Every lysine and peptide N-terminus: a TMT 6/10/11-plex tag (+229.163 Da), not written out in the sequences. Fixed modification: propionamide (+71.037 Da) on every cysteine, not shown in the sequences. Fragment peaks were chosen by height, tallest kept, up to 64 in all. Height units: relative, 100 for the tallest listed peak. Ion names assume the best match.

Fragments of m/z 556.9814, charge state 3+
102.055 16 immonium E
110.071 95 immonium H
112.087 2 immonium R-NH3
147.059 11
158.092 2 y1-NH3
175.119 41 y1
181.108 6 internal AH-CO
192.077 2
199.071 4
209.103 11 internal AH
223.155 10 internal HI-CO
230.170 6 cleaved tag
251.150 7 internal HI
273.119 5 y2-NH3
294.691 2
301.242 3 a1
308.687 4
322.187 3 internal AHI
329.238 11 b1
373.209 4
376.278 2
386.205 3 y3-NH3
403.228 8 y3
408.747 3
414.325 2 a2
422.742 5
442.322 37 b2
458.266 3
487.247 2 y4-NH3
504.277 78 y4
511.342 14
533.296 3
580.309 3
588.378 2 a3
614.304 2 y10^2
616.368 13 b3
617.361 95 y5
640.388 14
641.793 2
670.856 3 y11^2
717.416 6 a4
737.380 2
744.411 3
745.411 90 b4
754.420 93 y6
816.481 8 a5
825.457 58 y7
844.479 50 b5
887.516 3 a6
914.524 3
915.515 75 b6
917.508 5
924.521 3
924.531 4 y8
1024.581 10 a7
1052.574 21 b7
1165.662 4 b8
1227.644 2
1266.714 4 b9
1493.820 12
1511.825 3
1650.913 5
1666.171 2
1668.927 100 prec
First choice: VICEVAHITLDR (99%)
PTMs: only the fixed ones
Matched intensity: 89%
Bonds covered: 10 of 11
Observed mass: 1667.922 Da

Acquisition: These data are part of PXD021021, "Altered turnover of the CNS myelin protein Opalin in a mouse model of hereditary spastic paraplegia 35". The sample derives from Mus musculus. The sample: material: brain myelin; mixed conditions: wild type and FA2H knockout at 6, 13 and 17 months. The proteins had been digested by trypsin. Data acquired on LTQ Orbitrap Velos. Where isotope peaks gave a fragment's charge, it was converted to its singly charged m/z.